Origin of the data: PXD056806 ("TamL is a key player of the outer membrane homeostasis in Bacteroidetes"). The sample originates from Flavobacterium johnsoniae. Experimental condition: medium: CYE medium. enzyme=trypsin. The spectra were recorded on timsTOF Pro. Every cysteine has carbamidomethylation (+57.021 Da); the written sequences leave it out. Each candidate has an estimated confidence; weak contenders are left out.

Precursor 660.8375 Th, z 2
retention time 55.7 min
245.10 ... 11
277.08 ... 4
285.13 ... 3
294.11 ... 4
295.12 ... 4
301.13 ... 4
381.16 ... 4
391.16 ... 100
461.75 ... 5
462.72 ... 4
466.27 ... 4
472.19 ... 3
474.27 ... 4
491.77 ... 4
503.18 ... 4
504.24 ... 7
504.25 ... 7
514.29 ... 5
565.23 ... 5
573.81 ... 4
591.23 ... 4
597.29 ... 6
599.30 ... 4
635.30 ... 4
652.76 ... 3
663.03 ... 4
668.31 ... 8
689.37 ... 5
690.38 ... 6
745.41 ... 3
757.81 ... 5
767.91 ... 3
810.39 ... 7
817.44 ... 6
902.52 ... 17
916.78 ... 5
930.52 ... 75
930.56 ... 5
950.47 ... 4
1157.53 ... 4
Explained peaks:
m/z 245.10: int. PM(ox)
m/z 277.08: y2-NH3+
m/z 294.11: y2+
m/z 391.16: y3+
m/z 504.25: y4+
m/z 514.29: b10++
m/z 689.37: b7+
m/z 817.44: b8+
m/z 930.52: b9+
Interpretation: RVGGATFQIPM(ox)Q
Est. probability: 50%